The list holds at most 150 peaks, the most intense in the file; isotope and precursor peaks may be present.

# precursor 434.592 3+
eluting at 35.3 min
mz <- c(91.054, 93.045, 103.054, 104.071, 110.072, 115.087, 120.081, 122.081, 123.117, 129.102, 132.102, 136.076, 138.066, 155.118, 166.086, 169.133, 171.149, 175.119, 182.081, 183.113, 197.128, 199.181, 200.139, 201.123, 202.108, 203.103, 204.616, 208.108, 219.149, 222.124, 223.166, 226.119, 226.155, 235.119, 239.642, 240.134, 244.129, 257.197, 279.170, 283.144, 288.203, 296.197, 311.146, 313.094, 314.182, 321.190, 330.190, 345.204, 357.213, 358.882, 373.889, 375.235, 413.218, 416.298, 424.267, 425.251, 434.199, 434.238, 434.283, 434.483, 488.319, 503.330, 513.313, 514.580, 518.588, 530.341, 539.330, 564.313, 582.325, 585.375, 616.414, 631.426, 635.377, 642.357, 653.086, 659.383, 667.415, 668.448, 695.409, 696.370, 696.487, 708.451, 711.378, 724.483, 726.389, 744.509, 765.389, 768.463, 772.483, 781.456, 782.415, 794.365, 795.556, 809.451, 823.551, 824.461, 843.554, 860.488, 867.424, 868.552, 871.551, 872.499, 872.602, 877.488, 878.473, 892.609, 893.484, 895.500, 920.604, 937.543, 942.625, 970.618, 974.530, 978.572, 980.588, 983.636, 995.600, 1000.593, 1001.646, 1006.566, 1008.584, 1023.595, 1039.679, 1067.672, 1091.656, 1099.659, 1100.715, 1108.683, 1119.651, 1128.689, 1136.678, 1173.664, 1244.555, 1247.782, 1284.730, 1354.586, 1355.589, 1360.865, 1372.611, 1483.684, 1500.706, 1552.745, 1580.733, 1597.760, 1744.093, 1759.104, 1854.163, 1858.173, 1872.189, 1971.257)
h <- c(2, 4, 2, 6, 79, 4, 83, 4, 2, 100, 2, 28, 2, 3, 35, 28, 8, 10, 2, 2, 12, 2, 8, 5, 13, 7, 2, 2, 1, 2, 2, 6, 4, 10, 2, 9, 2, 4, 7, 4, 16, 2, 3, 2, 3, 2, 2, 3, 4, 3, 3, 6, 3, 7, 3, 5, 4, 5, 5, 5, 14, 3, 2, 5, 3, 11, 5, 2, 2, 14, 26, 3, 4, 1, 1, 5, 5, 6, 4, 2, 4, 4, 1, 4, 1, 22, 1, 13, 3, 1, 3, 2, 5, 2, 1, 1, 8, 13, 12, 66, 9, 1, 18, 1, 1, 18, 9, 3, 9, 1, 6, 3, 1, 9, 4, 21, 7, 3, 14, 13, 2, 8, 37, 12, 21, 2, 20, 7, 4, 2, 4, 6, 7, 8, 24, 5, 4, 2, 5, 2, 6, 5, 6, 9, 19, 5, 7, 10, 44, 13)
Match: KAKNPQDKILF (high, 99%)
Mods: none
Elemental formula: C60H100N16O16
Monoisotopic mass: 1300.7503 Da
Explained intensity: 17%
Cleavages seen: 9 of 10
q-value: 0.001
Source protein: YY1-associated protein 1 (YY1AP1, Q9H869)
Protein positions: 293-303
Residues the ladder does not order: K8-I9
Fragment matches: 166.086 is y1; 279.170 is y2; 635.377 is y5; 860.488 is y7; 974.530 is y8; 1173.664 is y10; 200.139 is b2; 539.330 is b5; 782.415 is b7; 1023.595 is b9; 1136.678 is b10; 183.113 is b2-NH3; 424.267 is b4-H2O; 425.251 is b4-NH3; 765.389 is b7-NH3; 893.484 is b8-NH3; 1006.566 is b9-NH3; 1119.651 is b10-NH3; 995.600 is a9; 1108.683 is a10; 120.081 is imm F
Probable second peptide in the scan: PVVKQRVLFVEKKKIRSL, 5+, precursor 434.28. Ions: 132.102 is y1; 197.128 is b2; 296.197 is b3; 375.235 is y3; 488.319 is y4; 616.414 is y5; 708.451 is b6; 744.509 is y6; 872.602 is y7; 920.604 is b8; 1001.646 is y8; 1067.672 is b9; 1100.715 is y9; 1247.782 is y10; 1360.865 is y11; 1744.093 is y14; 1872.189 is y15; 1971.257 is y16

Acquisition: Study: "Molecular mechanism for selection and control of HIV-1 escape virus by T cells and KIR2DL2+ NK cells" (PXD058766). The study's record names Homo sapiens and Human immunodeficiency virus 1. The sample: strain: CD4.221-C*12:02; material: B lymphoblastoid cells; treatment: HIV-1 NL4-3 PolV472A infection; genotype: virus Pol V472A mutant; time: 3 days post infection; extract: HLA class I peptides (W6/32 immunoprecipitation); fraction: even fraction pool. Keep in mind that nobody digested this sample with a protease before measuring it. Recorded on Q Exactive HF.